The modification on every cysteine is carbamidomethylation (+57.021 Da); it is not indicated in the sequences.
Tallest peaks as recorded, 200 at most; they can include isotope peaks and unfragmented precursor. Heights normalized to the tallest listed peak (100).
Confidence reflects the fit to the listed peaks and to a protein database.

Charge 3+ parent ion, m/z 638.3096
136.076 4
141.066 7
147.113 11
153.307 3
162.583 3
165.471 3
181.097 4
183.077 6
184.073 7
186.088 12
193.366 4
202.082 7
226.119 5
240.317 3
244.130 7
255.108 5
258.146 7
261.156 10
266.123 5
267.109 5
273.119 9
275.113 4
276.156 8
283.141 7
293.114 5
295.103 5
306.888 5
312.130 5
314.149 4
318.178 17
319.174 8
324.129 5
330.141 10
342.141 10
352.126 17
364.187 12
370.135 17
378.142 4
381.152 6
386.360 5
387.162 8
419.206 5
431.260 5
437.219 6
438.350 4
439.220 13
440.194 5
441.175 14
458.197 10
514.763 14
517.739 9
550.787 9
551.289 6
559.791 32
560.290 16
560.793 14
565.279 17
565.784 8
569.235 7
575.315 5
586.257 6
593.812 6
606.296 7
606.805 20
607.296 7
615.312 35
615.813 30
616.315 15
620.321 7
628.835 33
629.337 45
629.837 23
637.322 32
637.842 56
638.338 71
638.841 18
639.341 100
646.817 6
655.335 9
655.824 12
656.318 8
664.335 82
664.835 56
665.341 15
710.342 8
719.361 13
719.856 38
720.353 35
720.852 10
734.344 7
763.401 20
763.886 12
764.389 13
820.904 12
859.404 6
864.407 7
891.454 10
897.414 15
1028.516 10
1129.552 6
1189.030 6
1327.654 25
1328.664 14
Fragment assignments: 147.113 (y1); 184.073 (internal SN-H2O); 186.088 (b3); 202.082 (internal SN); 226.119 (internal QP); 244.130 (y2-NH3); 255.108 (b4-H2O); 258.146 (internal GSL); 261.156 (y2); 266.123 (internal HQ); 273.119 (b4); 314.149 (internal NAQ); 318.178 (y3); 330.141 (internal GSNA); 370.135 (b5-NH3); 387.162 (b5); 431.260 (y4); 437.219 (y9-H2O 2+); 440.194 (b6-H2O); 441.175 (b6-NH3); 458.197 (b6); 514.763 (y10 2+); 565.279 (y11 2+); 565.784 (y11 2+ isotope); 569.235 (b7-NH3); 575.315 (y6); 586.257 (b7); 606.805 (y12-H2O 2+); 607.296 (y12-NH3 2+); 655.335 (y13-H2O 2+); 655.824 (y13-NH3 2+); 664.335 (y13 2+); 664.835 (y13 2+ isotope); 665.341 (y13 2+ 2nd isotope); 719.361 (y14-H2O 2+); 719.856 (y14-NH3 2+); 720.353 (y14-NH3 2+ isotope); 720.852 (y14-NH3 2+ 2nd isotope); 763.401 (y8); 763.886 (y15 2+); 764.389 (y15 2+ isotope); 820.904 (y16 2+); 864.407 (y17 2+); 891.454 (y9); 1028.516 (y10); 1129.552 (y11); 1327.654 (y13); 1328.664 (y13 isotope)
Candidate: AGGSNAQPTTHQSTGSLGNK 99%
Modified residues: none
Elemental formula: C76H125N27O31
Calculated monoisotopic mass: 1911.9035 Da
Precursor mass error: +1.8 ppm
Share of listed intensity explained: 46%
Backbone bonds with an ion: 14 of 19

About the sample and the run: For digestion, trypsin was used. These are HCD spectra.